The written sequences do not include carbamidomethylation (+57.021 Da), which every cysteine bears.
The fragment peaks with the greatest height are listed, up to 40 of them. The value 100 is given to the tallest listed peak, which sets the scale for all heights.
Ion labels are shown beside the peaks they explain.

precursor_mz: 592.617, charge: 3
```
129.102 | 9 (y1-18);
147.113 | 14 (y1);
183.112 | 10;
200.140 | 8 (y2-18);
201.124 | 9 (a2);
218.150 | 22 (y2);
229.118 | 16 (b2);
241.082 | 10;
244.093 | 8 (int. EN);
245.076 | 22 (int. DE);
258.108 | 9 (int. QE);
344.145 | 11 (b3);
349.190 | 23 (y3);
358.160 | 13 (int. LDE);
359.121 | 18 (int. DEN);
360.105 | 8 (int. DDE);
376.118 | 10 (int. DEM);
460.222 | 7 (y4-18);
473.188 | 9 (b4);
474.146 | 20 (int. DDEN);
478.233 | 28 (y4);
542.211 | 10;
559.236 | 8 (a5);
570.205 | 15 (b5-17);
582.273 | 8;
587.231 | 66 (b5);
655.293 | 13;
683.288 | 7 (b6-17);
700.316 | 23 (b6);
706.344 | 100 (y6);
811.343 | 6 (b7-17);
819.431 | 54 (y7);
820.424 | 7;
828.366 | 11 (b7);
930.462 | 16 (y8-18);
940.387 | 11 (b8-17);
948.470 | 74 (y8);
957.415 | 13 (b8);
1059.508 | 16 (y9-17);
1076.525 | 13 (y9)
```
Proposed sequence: IDDENLQELLDEMAK
Confidence: near certain
Molecular formula: C74H122N18O30S
Theoretical neutral mass: 1774.8295 Da
Intensity explained: 92%
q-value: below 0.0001
Taxon: Sordaria macrospora
Measured neutral mass: 1774.829 Da
Stretches of unproven order: I1-D2, L10-D11

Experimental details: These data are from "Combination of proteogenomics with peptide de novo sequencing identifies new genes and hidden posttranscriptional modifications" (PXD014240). Organism: Sordaria macrospora. Sample conditions: strain: R19027 (wild type); genotype: wild type; genome: PRJNA391581; material: mycelium; time: 7 days; medium: BMM liquid medium; method: trypsin digestion, pH 8. Proteolytic enzyme: trypsin.